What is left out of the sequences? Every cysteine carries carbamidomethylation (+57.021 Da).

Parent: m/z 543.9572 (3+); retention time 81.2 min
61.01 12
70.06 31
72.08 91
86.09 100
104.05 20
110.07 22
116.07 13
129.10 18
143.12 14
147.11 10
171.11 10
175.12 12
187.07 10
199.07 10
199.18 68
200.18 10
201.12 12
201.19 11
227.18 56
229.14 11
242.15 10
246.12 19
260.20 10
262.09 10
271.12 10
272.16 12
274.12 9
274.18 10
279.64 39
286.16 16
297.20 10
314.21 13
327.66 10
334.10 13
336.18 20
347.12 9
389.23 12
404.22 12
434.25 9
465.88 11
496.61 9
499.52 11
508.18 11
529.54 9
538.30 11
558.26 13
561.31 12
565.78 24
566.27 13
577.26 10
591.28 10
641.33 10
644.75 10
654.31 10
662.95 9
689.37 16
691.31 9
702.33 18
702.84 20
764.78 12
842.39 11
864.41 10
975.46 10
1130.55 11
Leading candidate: LLSWGVFDAHDEIK
Confidence: 90%
Modified residues: none
Calculated monoisotopic mass: 1628.8199 Da
Backbone bonds with an ion: 6 of 13
Protein: SAM-dependent methyltransferase (HFX_1144, I3R3Q0)
Species: Haloferax mediterranei
Residues the ladder does not order: G5-A9, H10-E12
Assignments: 147.11 is y1 | 260.20 is y2 | 641.33 is y5 | 1130.55 is y10 | 565.78 is y10²⁺ | 702.33 is y12²⁺ | 227.18 is b2 | 314.21 is b3 | 199.18 is a2 | 72.08 is immonium V | 86.09 is immonium L/I | 110.07 is immonium H

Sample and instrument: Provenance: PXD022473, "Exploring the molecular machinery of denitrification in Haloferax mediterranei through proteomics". Species of origin: Haloferax mediterranei ATCC 33500. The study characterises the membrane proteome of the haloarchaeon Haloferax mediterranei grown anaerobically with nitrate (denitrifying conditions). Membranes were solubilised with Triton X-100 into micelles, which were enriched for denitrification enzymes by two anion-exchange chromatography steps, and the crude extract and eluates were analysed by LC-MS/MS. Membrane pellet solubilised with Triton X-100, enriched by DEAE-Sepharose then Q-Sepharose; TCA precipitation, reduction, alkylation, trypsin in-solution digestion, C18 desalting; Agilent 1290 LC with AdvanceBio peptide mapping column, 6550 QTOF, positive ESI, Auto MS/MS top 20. The sample: strain: R-4 (ATCC 33500); material: membrane fraction (detergent micelles); genotype: wild type; treatment: anaerobic with 50 mM nitrate (denitrifying); time: 6 days anaerobic incubation; medium: 20% salt water with 0.5% yeast extract; extract: Triton X-100 solubilised membrane proteins; method: reversed-phase peptide LC, positive ESI QTOF, Auto MS/MS. Proteolytic enzyme: trypsin. Precursors were fragmented using CID.